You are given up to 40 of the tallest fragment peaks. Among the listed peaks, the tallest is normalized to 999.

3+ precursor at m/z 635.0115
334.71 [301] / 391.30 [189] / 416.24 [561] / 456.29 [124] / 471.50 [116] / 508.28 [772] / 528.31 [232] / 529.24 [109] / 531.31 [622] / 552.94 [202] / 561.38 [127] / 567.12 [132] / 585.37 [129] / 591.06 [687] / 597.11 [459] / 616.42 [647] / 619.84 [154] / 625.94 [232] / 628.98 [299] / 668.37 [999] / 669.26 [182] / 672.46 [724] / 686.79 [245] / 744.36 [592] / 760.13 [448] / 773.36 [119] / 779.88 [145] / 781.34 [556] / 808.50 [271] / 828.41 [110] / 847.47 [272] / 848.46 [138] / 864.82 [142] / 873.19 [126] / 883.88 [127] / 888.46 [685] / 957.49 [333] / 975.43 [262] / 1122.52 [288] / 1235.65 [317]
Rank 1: (tmt)-LITDTDSFLHDAGLR (99%)
Mods: a TMT 6/10/11-plex tag on the N-terminus | Elemental formula: C81[13C]4H136N21[15N]O27 | Monoisotopic mass: 1902.0050 Da | Mass error: +4.0 ppm | Matched intensity: 73% | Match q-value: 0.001 | Protein match: Microtubule cross-linking factor 1 (MTCL1, Q9Y4B5) | Neutral mass: 1902.013 Da
Ion assignments: [(334.71, "y6²⁺"), (391.30, "y7²⁺"), (416.24, "y4"), (456.29, "b2"), (508.28, "y9²⁺"), (531.31, "y5"), (552.94, "b8-H2O²⁺"), (616.42, "y11²⁺"), (628.98, "parent-H2O³⁺"), (668.37, "y6"), (669.26, "y6 13C"), (672.46, "b4"), (686.79, "b10²⁺"), (744.36, "b11²⁺"), (773.36, "b5"), (779.88, "b12²⁺"), (781.34, "y7 or y14²⁺"), (808.50, "b13²⁺"), (864.82, "b14²⁺"), (888.46, "b6"), (957.49, "b7-H2O"), (975.43, "b7"), (1122.52, "b8"), (1235.65, "b9")]

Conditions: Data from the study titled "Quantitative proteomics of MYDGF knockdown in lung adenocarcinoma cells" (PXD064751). Derived from Homo sapiens. Proteins were cut into peptides with trypsin. Instrument and fragmentation method: Orbitrap Fusion Lumos, CID. Low-resolution MS/MS; allow 0.5 m/z on fragment masses.